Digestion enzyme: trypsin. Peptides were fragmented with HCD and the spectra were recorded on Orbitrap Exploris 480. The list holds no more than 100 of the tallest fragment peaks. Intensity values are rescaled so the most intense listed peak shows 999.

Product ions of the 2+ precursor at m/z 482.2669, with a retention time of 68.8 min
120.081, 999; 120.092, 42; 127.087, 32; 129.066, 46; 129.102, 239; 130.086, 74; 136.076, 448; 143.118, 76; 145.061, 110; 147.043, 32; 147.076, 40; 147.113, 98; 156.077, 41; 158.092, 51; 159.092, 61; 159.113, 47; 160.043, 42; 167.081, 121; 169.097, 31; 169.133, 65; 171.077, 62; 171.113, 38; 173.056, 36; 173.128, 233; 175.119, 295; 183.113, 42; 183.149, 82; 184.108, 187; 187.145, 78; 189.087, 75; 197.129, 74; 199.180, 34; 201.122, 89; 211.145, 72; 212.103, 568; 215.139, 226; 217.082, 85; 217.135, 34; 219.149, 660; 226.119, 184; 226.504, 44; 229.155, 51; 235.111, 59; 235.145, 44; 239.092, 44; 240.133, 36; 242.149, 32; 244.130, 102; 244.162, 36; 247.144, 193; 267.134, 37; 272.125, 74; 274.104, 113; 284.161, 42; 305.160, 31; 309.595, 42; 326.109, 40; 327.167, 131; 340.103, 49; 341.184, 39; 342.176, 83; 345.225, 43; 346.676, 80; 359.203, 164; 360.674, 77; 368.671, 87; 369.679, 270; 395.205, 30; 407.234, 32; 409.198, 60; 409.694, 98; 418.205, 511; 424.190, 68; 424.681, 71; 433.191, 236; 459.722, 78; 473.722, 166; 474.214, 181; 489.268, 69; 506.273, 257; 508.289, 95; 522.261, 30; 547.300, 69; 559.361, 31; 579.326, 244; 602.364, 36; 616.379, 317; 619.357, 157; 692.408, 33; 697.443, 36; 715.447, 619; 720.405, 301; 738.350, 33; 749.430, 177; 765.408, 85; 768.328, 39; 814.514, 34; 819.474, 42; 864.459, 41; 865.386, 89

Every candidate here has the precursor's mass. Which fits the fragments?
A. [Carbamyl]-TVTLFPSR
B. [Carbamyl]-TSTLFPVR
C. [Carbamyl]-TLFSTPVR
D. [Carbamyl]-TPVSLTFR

[Carbamyl]-TVTLFPSR, listed as A. Per candidate, the matched b and y ions number 8 for A, 3 for B, 3 for C and 4 for D.

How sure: highly likely, 90%
Peak annotations:
- 120.08: immonium F
- 145.06: b1
- 158.09: y1-NH3
- 175.12: y1
- 226.12: b2-H2O
- 244.13: b2
- 327.17: b3-H2O
- 342.18: y3-NH3
- 359.20: y3
- 506.27: y4
- 619.36: y5
- 720.41: y6
- 819.47: y7